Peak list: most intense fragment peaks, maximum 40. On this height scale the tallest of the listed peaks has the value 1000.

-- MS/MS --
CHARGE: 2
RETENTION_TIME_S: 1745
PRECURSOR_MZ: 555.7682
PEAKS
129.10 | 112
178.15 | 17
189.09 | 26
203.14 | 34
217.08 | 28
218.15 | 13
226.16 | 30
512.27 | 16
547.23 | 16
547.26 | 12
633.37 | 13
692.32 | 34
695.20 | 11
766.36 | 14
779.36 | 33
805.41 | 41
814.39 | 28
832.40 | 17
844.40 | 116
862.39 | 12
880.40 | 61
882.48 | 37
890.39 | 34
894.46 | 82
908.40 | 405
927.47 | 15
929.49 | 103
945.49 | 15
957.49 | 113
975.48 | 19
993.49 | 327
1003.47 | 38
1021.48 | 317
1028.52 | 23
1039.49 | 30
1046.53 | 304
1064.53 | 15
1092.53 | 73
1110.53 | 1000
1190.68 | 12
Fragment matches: [(203.14, "y2 +IA"), (766.36, "y6"), (894.46, "y7 +K"), (217.08, "b2 +SE"), (779.36, "b6"), (908.40, "b7 +E"), (1021.48, "b8 +I"), (844.40, "b7-CH4SO"), (890.39, "b7-H2O"), (957.49, "b8-CH4SO"), (1003.47, "b8-H2O"), (189.09, "a2"), (880.40, "a7"), (993.49, "a8"), (1110.53, "precursor")]
Putative peptide: SEKRM[+15.9949]MEIA
P(correct): 65%
Runners-up: SEKRMM[+15.9949]EIA (prob. 35%)
Same sequence; the site is what is uncertain.
Species: Homo sapiens
Precursor neutral mass: 1109.522 Da

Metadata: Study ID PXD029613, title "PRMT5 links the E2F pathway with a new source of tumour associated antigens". The sample under study is from Homo sapiens. Conditions of this sample: strain: HCT116; material: colon cancer cells. Digestion: none; peptides measured without protease treatment. Run on Orbitrap Fusion Lumos.